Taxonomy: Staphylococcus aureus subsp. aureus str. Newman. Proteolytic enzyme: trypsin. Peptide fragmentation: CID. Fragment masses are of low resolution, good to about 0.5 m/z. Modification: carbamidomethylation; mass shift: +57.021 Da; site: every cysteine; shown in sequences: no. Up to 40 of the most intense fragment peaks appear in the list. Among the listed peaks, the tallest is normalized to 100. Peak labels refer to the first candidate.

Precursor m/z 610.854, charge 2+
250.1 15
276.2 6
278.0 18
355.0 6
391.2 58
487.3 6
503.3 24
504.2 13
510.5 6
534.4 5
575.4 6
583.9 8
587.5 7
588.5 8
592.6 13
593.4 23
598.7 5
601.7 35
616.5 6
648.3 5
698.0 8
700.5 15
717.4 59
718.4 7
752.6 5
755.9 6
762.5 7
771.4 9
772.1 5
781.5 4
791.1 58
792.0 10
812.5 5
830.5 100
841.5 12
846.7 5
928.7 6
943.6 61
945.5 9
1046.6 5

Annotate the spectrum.
276.2 -> y(2) +TR; 503.3 -> y(4) +NL; 616.5 -> y(5) +L; 717.4 -> y(6) +T; 830.5 -> y(7) +L; 943.6 -> y(8) +I; 278.0 -> b(2) +NY; 391.2 -> b(3) +I; 504.2 -> b(4) +L; 718.4 -> b(6) +TL; 945.5 -> b(8) +NL; 1046.6 -> b(9) +T; 812.5 -> y(7)-H2O; 487.3 -> b(4)-NH3; 700.5 -> b(6)-H2O; 928.7 -> b(8)-NH3; 250.1 -> a(2); 601.7 -> prec-H2O 2+

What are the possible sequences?
#1 NYILTLNLTR [0.99]